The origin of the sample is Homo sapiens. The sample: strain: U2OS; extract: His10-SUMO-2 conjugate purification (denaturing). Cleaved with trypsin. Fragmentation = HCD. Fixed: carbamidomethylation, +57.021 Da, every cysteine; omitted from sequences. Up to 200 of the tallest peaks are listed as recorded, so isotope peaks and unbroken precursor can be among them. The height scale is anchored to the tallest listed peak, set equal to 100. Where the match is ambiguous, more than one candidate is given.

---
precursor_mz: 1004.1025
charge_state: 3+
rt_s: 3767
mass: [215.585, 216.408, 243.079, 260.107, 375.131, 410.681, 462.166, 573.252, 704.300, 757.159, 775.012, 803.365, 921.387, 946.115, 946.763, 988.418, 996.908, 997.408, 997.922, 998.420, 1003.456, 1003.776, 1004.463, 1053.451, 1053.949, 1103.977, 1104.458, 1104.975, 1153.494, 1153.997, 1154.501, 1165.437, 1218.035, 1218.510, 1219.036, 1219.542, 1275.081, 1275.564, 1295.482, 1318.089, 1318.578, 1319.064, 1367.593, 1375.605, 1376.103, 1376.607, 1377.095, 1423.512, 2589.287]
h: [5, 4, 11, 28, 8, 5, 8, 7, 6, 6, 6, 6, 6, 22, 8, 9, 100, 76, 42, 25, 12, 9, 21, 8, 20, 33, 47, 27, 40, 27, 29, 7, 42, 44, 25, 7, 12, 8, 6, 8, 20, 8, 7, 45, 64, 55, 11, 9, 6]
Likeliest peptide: MQDSLEVTLPSKQEEEDEEEEEEEK with an M+1 precursor
Match confidence: very likely
Formula: C122H193N29O57S | Theoretical neutral mass: 3008.2816 Da | Cleavages seen: 12 of 24 | From protein: Transcription cofactor vestigial-like protein 3 (VGLL3, A8MV65) | Protein positions: 51-75 | Neutral mass: 3009.286 Da (M+1 peak)
Fragment ions: b2-NH3 at 243.079; b2 at 260.107; b3 at 375.131; b4 at 462.166; b6 at 704.300; b7 at 803.365; y7 at 921.387; y16 2+ at 996.908; y16 2+ 13C at 997.408; parent 3+ at 1003.776; y17 2+ at 1053.451; y17 2+ 13C at 1053.949; y18 2+ at 1103.977; y19 2+ at 1153.494; y19 2+ 13C at 1153.997; y19 2+ 13C2 at 1154.501; y9 at 1165.437; y20 2+ at 1218.035; y22 2+ at 1318.089; b23 2+ at 1367.593; y23 2+ at 1375.605; y23 2+ 13C at 1376.103; y23 2+ 13C2 at 1376.607; y11 at 1423.512